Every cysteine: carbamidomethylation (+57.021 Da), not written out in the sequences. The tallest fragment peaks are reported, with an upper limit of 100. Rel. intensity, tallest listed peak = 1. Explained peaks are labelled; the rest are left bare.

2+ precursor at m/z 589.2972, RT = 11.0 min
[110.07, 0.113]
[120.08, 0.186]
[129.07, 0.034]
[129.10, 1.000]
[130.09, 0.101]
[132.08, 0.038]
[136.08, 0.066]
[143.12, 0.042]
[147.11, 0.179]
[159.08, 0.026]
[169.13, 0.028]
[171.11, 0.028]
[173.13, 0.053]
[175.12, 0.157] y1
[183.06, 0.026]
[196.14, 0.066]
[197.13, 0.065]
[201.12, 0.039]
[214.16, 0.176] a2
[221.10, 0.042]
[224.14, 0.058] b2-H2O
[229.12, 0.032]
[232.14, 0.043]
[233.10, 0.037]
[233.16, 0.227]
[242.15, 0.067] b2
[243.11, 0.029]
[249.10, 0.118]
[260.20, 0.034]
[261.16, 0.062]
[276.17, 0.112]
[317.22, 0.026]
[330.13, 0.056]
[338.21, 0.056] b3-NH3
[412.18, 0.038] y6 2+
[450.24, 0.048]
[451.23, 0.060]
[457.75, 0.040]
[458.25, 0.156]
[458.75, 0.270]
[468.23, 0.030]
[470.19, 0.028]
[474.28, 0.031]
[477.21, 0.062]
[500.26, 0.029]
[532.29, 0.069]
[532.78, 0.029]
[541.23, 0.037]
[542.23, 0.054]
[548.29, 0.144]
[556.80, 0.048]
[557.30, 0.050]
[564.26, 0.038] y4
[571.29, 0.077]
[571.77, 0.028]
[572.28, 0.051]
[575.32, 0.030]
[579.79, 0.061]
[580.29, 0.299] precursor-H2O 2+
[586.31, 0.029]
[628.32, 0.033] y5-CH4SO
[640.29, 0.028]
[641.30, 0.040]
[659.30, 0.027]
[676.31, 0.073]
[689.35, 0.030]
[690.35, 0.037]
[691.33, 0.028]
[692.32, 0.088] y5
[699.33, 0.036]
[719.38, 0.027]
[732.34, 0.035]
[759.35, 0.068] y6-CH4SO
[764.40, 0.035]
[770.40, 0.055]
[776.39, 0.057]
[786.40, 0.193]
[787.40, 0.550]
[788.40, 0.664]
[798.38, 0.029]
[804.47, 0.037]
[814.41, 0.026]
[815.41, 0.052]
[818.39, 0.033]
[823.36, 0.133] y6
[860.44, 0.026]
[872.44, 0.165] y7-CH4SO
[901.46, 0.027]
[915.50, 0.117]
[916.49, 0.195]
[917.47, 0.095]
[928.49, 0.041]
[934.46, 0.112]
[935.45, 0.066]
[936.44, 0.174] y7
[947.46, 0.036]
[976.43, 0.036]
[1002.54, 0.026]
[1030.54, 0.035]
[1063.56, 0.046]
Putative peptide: QILMQNQM[Oxidation]R (0.55) or QILM[Oxidation]QNQMR (0.35)

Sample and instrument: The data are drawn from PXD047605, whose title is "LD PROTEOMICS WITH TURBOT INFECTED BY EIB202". The sample originates from Scophthalmus maximus. Sample details: material: liver lipid droplets; time: 48 hours post-injection; treatment: PBS injection (control). Digestion protease: trypsin. Acquired on Q Exactive HF with HCD.